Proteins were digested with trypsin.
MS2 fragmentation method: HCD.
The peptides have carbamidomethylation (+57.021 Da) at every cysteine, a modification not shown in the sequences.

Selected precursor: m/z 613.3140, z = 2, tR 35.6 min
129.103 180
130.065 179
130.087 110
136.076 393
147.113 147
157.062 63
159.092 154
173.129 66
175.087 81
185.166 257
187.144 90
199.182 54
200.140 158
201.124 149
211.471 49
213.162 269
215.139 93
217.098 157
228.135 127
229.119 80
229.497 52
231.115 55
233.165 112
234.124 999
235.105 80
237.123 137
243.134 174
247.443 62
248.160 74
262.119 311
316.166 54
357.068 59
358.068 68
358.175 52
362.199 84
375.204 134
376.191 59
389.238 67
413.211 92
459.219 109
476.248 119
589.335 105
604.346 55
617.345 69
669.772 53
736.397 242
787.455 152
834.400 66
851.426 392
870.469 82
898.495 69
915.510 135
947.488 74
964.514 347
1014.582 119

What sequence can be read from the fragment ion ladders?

Precursor: m/z 613.3140; charge: 2+; neutral mass: 1224.613 Da.

Stepping through the y ions from the C-terminus, beginning from water plus a proton (19.018):
y1 147.113: +128.095 = K
y2 248.160: +101.047 = T
y3 362.199: +114.039 = N
y4 476.248: +114.049 = N
y5 589.335: +113.087 = L/I
y6 736.397: +147.062 = F
y7 851.426: +115.029 = D
y8 964.514: +113.088 = L/I
Beyond the last y ion, up to the whole peptide (MH+): 261.11 = a gap consistent with F + N

For the b series, read from the N-terminus and start from a proton (1.007):
b2 262.119: +261.112 = a gap consistent with F + N
b3 375.204: +113.085 = L/I

Together the steps give <261.112>LDFLNNTK, with each open stretch written as its mass. Mass does not tell L from I, so L stands for either.

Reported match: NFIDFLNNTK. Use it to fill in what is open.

261.112 = NF (calculated 261.111)
Whole peptide: calculated 1224.614 Da, measured 1224.613.

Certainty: almost certain
Peak assignments:
- y1, 147.113
- y2, 248.160
- y3, 362.199
- y4, 476.248
- y5, 589.335
- y6, 736.397
- y7, 851.426
- y8, 964.514
- b2, 262.119
- b3, 375.204
- y1-18, 129.103
- y1-17, 130.087
- y4-17, 459.219
- y7-17, 834.400
- y8-17, 947.488
- b3-17, 358.175
- a2, 234.124
- int. LN-28, 200.140
- int. ID-28, 201.124
- int. LN, 228.135
- int. ID, 229.119